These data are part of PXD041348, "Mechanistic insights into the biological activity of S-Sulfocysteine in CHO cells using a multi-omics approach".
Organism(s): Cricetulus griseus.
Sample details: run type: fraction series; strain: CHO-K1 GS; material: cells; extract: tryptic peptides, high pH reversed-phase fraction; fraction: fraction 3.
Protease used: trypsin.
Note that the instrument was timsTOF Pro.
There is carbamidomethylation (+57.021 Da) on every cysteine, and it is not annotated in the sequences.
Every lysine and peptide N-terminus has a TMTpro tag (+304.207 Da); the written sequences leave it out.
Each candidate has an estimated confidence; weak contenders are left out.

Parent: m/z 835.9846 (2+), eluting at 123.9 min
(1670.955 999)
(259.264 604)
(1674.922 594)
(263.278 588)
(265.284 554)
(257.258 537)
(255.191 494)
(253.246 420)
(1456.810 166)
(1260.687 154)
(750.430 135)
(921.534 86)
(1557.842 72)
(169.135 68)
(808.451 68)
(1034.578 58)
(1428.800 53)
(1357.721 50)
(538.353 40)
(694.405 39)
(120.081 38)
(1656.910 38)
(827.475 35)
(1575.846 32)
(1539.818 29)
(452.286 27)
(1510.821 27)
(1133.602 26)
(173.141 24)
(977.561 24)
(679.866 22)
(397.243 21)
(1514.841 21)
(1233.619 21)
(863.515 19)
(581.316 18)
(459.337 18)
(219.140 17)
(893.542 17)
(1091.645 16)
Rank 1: FELNLPDSK
Match probability: 80%
Alternative assignments: another sequence or form (confidence 20%)
Precursor neutral mass: 1669.955 Da
Annotation:
precursor 1670.955
y4 750.430
b5 921.534
b4 808.451
y2 538.353
b3 694.405
Imm-F 120.081
precursor-NH3^2 827.475
b1 452.286
b7 1133.602
y6 977.561
y5 863.515
b2 581.316
a5 893.542